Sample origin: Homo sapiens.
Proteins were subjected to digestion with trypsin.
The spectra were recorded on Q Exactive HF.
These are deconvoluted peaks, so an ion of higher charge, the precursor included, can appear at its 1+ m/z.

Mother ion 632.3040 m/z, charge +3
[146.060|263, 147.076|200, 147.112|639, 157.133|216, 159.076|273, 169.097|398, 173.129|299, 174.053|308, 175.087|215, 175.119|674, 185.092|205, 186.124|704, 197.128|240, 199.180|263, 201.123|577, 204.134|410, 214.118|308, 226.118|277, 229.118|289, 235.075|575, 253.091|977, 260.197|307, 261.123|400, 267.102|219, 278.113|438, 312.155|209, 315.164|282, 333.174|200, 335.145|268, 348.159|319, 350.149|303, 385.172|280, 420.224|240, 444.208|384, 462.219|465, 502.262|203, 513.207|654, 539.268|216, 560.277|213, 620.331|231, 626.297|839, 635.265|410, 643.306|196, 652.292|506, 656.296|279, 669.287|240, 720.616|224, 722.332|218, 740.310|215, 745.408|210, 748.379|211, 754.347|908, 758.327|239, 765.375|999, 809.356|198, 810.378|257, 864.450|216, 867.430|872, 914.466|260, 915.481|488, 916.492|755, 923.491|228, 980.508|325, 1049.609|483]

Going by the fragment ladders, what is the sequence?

The precursor has m/z 632.3040 and charge 3+, which gives a neutral mass of 1893.890 Da.

Series: y; read from: C-terminus; start: water plus a proton (19.018):
y1 147.112: +128.094 = K
y2 204.134: +57.022 = G
y3 333.174: +129.040 = E
y4 462.219: +129.045 = E
y5 652.292: +190.073 = W(+3.99)
y6 765.375: +113.083 = L/I
y7 864.450: +99.075 = V
The gap from the last y ion to the whole peptide (MH+) is 1030.45, which corresponds to an open gap

b series, N-terminal end first, starting from the mass of a proton (1.007):
b2 253.091: +252.084 = a gap that fits D + H (order open)
b3 350.149: +97.058 = P
b4 513.207: +163.058 = Y
b5 626.297: +113.090 = L/I
b6 754.347: +128.050 = Q

The complement of y 864.450 lies 277.11 from b 754.347: a gap that fits N + Y (order open)

Sequence with mass gaps: [252.084 Da]PYLQ[277.11 Da]VLW(+3.99)EEGK. L is written for L/I.

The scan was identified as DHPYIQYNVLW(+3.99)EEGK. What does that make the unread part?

Gap 252.084 -> DH (252.086)
Gap 277.11 -> YN (277.106)
The peptide's calculated mass is 1893.890 Da.

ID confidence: 90%
Identified fragments: 147.11: y1; 186.12: y2-H2O; 204.13: y2; 253.09: b2; 315.16: y3-H2O; 333.17: y3; 350.15: b3; 444.21: y4-H2O; 462.22: y4; 502.26: int. PYIQ; 513.21: b4; 626.30: b5; 635.27: y5-NH3; 652.29: y5; 754.35: b6; 765.38: y6; 864.45: y7